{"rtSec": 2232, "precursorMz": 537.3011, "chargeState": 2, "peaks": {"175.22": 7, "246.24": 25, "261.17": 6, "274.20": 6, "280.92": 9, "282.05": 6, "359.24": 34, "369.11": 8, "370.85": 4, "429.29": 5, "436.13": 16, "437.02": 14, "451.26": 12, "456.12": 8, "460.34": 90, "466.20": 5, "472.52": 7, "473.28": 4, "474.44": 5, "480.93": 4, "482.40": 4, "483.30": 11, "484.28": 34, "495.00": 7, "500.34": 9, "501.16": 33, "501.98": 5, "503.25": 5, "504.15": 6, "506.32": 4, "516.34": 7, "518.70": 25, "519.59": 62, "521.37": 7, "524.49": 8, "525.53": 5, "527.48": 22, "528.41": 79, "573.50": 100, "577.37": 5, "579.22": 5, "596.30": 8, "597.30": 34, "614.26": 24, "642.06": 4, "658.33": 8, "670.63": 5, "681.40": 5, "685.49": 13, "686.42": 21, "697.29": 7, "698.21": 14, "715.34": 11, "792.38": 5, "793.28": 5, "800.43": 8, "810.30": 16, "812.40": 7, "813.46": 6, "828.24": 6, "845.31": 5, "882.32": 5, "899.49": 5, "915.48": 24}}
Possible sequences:
* SADNLLTIAR (prob. 99%)
Modifications: none
Elemental formula: C45H80N14O16
Share of listed intensity explained: 55%
Backbone bonds with an ion: 8 of 9
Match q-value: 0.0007
Residues whose order the peaks leave open: S1-A2
Peaks accounted for: y1 = 175.22 | y2 = 246.24 | b3 = 274.20 | y3 = 359.24 | y4 = 460.34 | b5 = 501.16 | b5 M+1 = 501.98 | p-H2O²⁺ = 528.41 | y5 = 573.50 | b6-H2O = 596.30 | b6-NH3 = 597.30 | b6 = 614.26 | y6 = 686.42 | b7-H2O = 697.29 | b7-NH3 = 698.21 | b7 = 715.34 | y7 = 800.43 | b9 = 899.49 | y8 = 915.48

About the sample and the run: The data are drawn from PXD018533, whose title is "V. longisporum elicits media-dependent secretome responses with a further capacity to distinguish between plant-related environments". Species of origin: Verticillium longisporum. Proteins were proteolysed with trypsin. Instrument used: LTQ Orbitrap Velos. Fragmentation used: CID. Fragment tolerance: 0.5 m/z.